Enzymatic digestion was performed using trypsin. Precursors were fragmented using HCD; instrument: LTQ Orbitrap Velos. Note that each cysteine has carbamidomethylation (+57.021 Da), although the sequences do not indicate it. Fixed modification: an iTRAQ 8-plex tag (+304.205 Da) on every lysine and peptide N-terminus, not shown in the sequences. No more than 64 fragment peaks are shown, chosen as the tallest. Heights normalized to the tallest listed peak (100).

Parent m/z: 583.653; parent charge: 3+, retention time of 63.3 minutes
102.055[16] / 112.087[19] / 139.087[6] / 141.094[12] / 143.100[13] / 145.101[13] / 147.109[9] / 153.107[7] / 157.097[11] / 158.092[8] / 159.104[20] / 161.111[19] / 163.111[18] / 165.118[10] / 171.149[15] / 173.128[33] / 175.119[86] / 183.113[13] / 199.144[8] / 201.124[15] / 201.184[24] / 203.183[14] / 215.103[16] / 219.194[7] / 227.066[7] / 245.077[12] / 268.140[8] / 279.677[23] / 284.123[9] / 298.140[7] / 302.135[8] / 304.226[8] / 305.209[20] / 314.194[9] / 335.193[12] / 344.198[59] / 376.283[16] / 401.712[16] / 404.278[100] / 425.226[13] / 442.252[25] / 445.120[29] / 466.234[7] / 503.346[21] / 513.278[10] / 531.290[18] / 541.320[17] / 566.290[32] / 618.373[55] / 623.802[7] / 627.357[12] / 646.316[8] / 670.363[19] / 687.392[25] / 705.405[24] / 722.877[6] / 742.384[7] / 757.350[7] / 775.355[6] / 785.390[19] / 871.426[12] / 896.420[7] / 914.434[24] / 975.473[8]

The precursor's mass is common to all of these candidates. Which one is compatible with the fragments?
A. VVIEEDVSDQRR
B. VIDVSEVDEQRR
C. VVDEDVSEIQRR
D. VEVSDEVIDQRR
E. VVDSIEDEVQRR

Answer E: VVDSIEDEVQRR. Looking at matched b and y ions, we get 4 for A, 4 for B, 6 for C, 4 for D and 12 for E.

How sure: 0.99
What each peak is: 102.055 = E immonium | 112.087 = R-NH3 immonium | 158.092 = y1-NH3 | 173.128 = SI-CO internal | 175.119 = y1 | 183.113 = SI-H2O internal | 201.124 = SI internal | 215.103 = VD internal | 227.066 = ED-H2O internal | 245.077 = ED internal | 279.677 = y4(2+) | 284.123 = VDS-H2O internal | 302.135 = VDS internal | 305.209 = tag ion | 314.194 = y2-NH3 | 335.193 = y5-H2O(2+) | 344.198 = y5(2+) | 376.283 = a1 | 401.712 = y6(2+) | 404.278 = b1 | 442.252 = y3-NH3 | 466.234 = y7(2+) | 503.346 = b2 | 513.278 = EVQR internal | 541.320 = y4-NH3 | 566.290 = y9(2+) | 618.373 = b3 | 623.802 = y10(2+) | 670.363 = y5-NH3 | 687.392 = y5 | 705.405 = b4 | 785.390 = y6-NH3 | 914.434 = y7-NH3